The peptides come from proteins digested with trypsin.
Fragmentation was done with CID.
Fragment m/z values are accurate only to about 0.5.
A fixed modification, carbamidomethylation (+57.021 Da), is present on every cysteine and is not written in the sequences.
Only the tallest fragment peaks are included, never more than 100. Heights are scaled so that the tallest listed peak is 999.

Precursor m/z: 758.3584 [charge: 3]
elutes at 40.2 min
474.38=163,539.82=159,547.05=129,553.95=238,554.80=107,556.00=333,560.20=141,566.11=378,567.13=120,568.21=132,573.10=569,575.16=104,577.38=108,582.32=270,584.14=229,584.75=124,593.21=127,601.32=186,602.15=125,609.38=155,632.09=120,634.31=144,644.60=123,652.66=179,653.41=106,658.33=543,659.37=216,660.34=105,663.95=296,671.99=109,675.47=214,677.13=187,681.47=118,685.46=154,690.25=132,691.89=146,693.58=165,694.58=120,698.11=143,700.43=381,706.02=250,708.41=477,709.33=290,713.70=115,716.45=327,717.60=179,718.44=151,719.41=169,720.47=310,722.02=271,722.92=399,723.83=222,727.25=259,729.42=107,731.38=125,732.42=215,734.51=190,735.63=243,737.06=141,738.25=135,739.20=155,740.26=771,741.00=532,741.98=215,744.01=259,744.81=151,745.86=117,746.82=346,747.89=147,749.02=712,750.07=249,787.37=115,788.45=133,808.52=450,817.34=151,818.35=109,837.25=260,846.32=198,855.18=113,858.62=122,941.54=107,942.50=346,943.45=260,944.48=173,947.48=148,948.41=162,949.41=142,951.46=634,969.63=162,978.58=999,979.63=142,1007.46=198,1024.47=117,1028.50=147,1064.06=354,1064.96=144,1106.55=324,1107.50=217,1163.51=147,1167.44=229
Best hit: SANVNHAVTIVGYCEGPGEGNK
Certainty: 99%
Chemical formula: C95H149N29O34S | Precursor mass error: -0.4 ppm | Backbone bonds with an ion: 10 of 21 | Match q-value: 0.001 | Observed mass: 2272.053 Da
Identified fragments:
mz,ion
553.95,b_11++
556.00,y_10++
582.32,b_12++
601.32,y_6+
658.33,y_7+
659.37,y_7+ isotope
663.95,b_13++
741.00,y_14++
744.01,b_14++
787.37,y_8+
808.52,b_15++
947.48,y_9+
951.46,y_18++
978.58,b_19++
1007.46,b_10+ or b_20++
1064.06,b_21++
1106.55,b_11+
1107.50,b_11+ isotope
1163.51,b_12+
1167.44,y_11+